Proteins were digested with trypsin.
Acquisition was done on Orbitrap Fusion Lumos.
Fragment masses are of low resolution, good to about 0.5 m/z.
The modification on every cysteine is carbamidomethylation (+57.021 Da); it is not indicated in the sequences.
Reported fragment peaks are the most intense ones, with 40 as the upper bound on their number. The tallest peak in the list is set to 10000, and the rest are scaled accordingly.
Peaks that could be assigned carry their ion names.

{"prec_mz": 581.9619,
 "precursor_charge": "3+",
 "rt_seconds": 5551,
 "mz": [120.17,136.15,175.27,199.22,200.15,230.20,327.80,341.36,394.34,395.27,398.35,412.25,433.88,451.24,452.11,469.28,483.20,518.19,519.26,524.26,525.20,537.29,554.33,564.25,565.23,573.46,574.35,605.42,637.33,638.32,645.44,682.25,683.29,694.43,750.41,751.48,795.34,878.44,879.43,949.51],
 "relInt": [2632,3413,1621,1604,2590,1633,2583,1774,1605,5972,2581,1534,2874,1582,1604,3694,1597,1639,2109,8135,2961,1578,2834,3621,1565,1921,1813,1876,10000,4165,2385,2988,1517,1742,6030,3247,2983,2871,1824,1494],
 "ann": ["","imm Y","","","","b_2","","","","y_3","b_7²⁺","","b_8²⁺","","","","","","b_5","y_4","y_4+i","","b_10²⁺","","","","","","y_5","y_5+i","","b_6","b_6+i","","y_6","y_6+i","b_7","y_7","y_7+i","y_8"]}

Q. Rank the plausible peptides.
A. TQAM[Oxidation]AYLAQLIEGYR
How sure: very high

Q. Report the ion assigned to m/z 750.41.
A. Peak at m/z 750.41, assigned y_6: the last 6 residues (LIEGYR), charge 1+.